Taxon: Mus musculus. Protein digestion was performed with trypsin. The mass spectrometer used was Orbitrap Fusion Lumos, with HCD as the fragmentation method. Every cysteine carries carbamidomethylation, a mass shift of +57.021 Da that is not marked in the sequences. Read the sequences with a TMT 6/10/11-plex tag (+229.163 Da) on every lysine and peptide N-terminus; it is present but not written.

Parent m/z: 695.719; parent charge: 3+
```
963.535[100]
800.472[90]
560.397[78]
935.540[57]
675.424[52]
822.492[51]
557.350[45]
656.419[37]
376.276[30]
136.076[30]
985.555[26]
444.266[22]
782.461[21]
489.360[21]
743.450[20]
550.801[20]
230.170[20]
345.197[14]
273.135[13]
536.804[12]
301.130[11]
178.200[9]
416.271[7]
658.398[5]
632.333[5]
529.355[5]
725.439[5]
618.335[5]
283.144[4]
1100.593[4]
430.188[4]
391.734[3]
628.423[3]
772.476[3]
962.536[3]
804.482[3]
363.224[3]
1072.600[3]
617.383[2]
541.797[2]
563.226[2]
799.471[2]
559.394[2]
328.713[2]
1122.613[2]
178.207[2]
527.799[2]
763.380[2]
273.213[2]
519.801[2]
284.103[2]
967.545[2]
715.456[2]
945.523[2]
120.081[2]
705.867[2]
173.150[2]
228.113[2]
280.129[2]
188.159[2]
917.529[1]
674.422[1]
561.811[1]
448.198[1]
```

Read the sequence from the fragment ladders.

Precursor: m/z 695.719; charge: 3+; neutral mass: 2084.135 Da.

y fragments, read from the C-terminus, starting with one water and one proton (19.018):
y1 376.276: +357.258 = K(+229.16)
y2 489.360: +113.084 = L/I
y3 560.397: +71.037 = A
y4 675.424: +115.027 = maybe D
y5 822.492: +147.068 = F
y6 985.555: +163.063 = Y
y7 1122.613: +137.058 = H
Between the last y ion and the whole peptide (MH+): 962.53 = unidentified residues

b ladder as read from the N-terminus, with a proton (1.007) as the base:
b1 345.197: +344.190 = D with the terminal +229.16
b2 444.266: +99.069 = V
b3 557.350: +113.084 = L/I
b4 656.419: +99.069 = V
b5 743.450: +87.031 = S
b6 800.472: +57.022 = G
b7 963.535: +163.063 = Y
b8 1100.593: +137.058 = H

Putting the steps together: DVLVSGYHYF<gap 115.027>ALK. This is not a full sequence. Each L may be isoleucine.

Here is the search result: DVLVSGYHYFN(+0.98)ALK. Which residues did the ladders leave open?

- N(+0.98): calculated 115.027, observed 115.027
Calculated mass 2084.135 Da; observed 2084.135 Da.

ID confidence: 0.99
Labelled peaks:
m/z 120.081: imm. F
m/z 136.076: imm. Y
m/z 230.170: whole tag
m/z 273.135: internal YH-CO
m/z 301.130: internal YH
m/z 345.197: b(1)
m/z 376.276: y(1)
m/z 416.271: a(2)
m/z 444.266: b(2)
m/z 448.198: internal HYF
m/z 489.360: y(2)
m/z 529.355: a(3)
m/z 541.797: b(8)-H2O++
m/z 550.801: b(8)++
m/z 557.350: b(3)
m/z 560.397: y(3)
m/z 561.811: y(7)++
m/z 563.226: internal HYFN(+0.98)
m/z 628.423: a(4)
m/z 632.333: b(9)++
m/z 656.419: b(4)
m/z 658.398: y(4)-NH3
m/z 675.424: y(4)
m/z 705.867: b(10)++
m/z 715.456: a(5)
m/z 725.439: b(5)-H2O
m/z 743.450: b(5)
m/z 763.380: b(11)++
m/z 772.476: a(6)
m/z 782.461: b(6)-H2O
m/z 800.472: b(6)
m/z 822.492: y(5)
m/z 935.540: a(7)
m/z 945.523: b(7)-H2O
m/z 963.535: b(7)
m/z 985.555: y(6)
m/z 1072.600: a(8)
m/z 1100.593: b(8)
m/z 1122.613: y(7)